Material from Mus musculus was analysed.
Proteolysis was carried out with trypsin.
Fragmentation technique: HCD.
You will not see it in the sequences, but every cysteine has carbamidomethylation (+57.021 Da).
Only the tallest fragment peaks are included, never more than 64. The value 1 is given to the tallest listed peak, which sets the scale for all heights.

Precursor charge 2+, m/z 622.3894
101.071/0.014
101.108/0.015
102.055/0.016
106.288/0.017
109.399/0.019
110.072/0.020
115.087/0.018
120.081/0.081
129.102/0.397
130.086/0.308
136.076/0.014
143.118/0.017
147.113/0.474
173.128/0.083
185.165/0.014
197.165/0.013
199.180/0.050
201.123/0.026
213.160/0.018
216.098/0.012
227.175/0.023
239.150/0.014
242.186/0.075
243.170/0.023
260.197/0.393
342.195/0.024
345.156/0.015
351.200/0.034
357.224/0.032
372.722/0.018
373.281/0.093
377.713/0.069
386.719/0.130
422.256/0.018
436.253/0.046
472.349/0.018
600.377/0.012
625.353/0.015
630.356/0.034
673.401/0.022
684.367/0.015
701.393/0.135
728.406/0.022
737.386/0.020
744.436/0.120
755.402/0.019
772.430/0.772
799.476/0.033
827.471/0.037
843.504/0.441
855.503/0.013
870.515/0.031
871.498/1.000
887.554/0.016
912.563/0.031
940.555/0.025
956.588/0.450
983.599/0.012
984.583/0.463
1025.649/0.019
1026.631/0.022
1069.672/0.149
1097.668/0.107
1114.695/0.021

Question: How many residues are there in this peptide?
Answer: 12 amino acid residues.

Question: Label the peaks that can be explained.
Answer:
* 147.113 = y1
* 260.197 = y2
* 373.281 = y3
* 472.349 = y4
* 887.554 = y9
* 201.123 = b2
* 357.224 = b3
* 630.356 = b6
* 701.393 = b7
* 351.200 = b7^2+
* 772.430 = b8
* 386.719 = b8^2+
* 871.498 = b9
* 436.253 = b9^2+
* 984.583 = b10
* 1097.668 = b11
* 129.102 = y1-H2O
* 130.086 = y1-NH3
* 242.186 = y2-H2O
* 243.170 = y2-NH3
* 1025.649 = y10-H2O
* 1026.631 = y10-NH3
* 684.367 = b7-NH3
* 342.195 = b7-H2O^2+
* 755.402 = b8-NH3
* 377.713 = b8-H2O^2+
* 173.128 = a2
* 673.401 = a7
* 744.436 = a8
* 843.504 = a9
* 956.588 = a10
* 1069.672 = a11
* 185.165 = VI-CO internal
* 199.180 = IL-CO internal
* 213.160 = VI internal
* 227.175 = IL internal
* 101.108 = imm(K)

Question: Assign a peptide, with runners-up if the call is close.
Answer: TVRTTAAAVILK
How sure: 99%

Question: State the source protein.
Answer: Microsomal triglyceride transfer protein large subunit (Mttp, O08601), residues 538 to 549.

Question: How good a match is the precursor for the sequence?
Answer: The m/z should be 622.3903 in theory, so the error is -1.4 ppm.